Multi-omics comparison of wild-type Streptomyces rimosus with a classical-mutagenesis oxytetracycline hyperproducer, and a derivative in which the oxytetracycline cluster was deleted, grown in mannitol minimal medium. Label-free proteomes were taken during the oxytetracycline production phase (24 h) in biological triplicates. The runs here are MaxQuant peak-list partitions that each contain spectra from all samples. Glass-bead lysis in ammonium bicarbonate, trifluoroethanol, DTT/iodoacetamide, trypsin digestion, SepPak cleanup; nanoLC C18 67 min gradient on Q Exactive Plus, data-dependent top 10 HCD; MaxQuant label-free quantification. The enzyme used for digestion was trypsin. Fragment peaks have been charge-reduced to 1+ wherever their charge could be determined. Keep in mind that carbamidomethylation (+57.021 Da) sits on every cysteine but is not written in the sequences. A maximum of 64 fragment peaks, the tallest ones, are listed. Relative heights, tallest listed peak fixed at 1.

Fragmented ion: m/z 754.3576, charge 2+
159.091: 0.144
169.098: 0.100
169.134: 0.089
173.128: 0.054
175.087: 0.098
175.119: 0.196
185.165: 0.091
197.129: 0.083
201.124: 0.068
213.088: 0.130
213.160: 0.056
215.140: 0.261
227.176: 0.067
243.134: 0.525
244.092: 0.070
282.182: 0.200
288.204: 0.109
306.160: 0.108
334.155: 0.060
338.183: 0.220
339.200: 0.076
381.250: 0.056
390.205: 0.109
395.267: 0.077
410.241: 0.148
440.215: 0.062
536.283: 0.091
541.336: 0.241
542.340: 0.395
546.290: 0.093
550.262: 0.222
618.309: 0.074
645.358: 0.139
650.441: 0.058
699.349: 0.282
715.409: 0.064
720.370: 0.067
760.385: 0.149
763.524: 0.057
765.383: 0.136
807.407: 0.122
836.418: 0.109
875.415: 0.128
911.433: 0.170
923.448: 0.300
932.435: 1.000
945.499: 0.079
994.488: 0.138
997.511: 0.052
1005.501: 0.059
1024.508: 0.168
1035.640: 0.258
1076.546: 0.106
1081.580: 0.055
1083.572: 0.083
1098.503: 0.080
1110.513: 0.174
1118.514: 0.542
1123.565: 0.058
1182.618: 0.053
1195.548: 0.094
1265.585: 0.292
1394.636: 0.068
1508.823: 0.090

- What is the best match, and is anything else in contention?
  IEFWGDDVEEIR
ID confidence: 0.99

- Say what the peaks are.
  159.09 → imm W
175.12 → y1
215.14 → a2
243.13 → b2
288.20 → y2
390.21 → b3
546.29 → y4
645.36 → y5
760.39 → y6
875.42 → y7
932.44 → y8
1118.51 → y9
1265.59 → y10
1394.64 → y11

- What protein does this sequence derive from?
  Transcription-repair-coupling factor (mfd, A0ABY3Z5S4), residues 206 to 217.

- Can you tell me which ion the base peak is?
  Identity of m/z 932.435: y8 - the last 8 residues (GDDVEEIR), charge 1+.